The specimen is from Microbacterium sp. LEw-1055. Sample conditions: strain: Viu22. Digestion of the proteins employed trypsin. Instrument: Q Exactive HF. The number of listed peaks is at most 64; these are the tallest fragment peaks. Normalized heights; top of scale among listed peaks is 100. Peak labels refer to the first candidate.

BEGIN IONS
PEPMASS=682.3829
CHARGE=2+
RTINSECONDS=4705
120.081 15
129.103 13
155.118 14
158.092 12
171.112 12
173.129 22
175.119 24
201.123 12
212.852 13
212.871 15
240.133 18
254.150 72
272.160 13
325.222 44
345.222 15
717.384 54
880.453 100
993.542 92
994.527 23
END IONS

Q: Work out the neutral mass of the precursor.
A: 1362.751 Da = 2 × (m/z − 1.00728).

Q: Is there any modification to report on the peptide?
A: No, none to report.

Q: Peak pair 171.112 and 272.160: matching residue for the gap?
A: Gap: 101.048 | Match: threonine (T) | Residue mass: 101.048

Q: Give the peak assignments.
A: 158.092 (y1-NH3), 171.112 (b2), 173.129 (int. TV-CO), 175.119 (y1), 201.123 (int. TV), 254.150 (b3-H2O), 272.160 (b3), 345.222 (y3), 717.384 (y7), 880.453 (y8), 993.542 (y9)

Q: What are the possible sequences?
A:
#1 LGTVLYTAAEGLR (firm)

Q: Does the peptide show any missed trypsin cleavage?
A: Missed sites: 0.

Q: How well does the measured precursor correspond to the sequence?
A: By calculation the m/z is 682.3826, which means an error of +0.4 ppm.

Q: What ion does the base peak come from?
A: It is y8 at m/z 880.453: the last 8 residues (YTAAEGLR), charge 1+.